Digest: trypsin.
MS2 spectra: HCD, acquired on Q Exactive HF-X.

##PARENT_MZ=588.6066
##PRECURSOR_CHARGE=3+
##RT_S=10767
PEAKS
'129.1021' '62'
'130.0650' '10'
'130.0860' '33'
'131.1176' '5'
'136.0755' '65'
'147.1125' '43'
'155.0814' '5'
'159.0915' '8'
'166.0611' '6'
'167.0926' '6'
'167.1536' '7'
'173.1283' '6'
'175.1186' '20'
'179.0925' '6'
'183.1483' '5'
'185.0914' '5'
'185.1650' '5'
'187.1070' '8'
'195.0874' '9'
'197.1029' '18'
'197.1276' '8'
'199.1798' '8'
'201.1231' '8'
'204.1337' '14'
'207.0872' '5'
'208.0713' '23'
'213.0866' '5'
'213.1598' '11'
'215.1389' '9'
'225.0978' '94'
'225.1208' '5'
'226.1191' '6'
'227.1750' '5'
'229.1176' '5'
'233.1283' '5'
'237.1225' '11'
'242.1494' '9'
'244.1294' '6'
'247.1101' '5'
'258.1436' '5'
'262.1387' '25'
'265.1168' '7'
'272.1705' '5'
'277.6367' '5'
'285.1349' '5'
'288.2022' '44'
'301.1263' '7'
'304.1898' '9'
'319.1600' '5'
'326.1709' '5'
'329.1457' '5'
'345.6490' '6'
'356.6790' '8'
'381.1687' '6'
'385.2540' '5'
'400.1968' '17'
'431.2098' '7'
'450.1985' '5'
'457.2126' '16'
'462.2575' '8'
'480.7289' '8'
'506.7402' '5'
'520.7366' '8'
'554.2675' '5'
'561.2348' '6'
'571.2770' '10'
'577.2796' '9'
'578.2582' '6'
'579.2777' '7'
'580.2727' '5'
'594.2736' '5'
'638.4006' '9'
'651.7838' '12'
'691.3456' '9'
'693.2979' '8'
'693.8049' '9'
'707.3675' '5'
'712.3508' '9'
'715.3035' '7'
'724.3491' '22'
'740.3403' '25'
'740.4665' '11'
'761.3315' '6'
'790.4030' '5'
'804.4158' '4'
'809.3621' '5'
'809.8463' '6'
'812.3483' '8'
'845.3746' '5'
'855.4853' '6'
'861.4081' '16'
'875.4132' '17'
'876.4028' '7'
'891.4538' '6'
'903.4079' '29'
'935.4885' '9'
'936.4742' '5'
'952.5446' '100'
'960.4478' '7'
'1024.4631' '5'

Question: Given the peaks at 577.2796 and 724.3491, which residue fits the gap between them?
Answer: The match is phenylalanine (F): gap 147.0695, residue mass 147.0684.

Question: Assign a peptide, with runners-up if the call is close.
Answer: ARGDGPWYHFDTVDK [0.90]

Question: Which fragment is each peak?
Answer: 147.11: y1 | 262.14: y2 | 462.26: y4 | 577.28: y5 | 724.35: y6 | 861.41: y7 | 431.21: y7 2+ | 1024.46: y8 | 400.20: b4 | 457.21: b5 | 554.27: b6 | 277.64: b6 2+ | 740.34: b7 | 903.41: b8 | 520.74: b9 2+ | 594.27: b10 2+ | 651.78: b11 2+ | 809.36: b14 2+ | 129.10: y1-H2O | 130.09: y1-NH3 | 244.13: y2-H2O | 693.30: b12-H2O 2+ | 693.80: b12-NH3 2+ | 712.35: a7 | 875.41: a8 | 136.08: imm Y | 159.09: imm W

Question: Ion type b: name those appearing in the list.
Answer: b4, b5, b6, b7, b8, b9, b10, b11 and b14.

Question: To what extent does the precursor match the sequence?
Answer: With a calculated m/z of 588.6094, the error comes to -4.7 ppm.